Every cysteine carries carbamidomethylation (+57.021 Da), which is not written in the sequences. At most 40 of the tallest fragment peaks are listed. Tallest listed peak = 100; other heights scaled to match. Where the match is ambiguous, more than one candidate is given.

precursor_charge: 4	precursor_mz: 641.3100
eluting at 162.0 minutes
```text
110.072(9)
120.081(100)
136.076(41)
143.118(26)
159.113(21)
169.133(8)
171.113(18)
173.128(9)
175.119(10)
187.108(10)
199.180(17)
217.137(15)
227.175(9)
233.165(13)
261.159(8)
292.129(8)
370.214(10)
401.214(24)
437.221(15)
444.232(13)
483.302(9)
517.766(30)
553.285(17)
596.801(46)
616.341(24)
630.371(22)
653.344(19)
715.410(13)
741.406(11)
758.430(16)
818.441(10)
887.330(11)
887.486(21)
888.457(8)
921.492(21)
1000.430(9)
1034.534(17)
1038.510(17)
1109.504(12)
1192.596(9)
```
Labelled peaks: 175.12 -> y1 +R, 401.21 -> y3 +PE, 616.34 -> y5 +SK, 715.41 -> y6 +V, 444.23 -> y8(2+) +GD, 1034.53 -> y9 +F, 517.77 -> y9(2+), 553.29 -> y10(2+) +A, 1192.60 -> y11 +S, 596.80 -> y11(2+), 653.34 -> y12(2+) +L, 171.11 -> b2 +VA, 1109.50 -> b10, 630.37 -> b6-H2O, 143.12 -> a2, 159.11 -> internal-VS-CO, 187.11 -> internal-VS, 199.18 -> internal-IL-CO, 227.18 -> internal-IL, 233.17 -> internal-FL-CO, 261.16 -> internal-FL, 110.07 -> Imm-H, 120.08 -> Imm-F
Candidate: VANILHDDCAFLSAFGDVSKPER picked at isotope +1 (0.50) / VAN[Deamidated]ILHDDCAFLSAFGDVSKPER (0.40)
Deamidation and a 13C precursor both add about 1 Da.

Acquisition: The material is from Homo sapiens. Protein digestion was performed with trypsin. Fragmentation was done with HCD.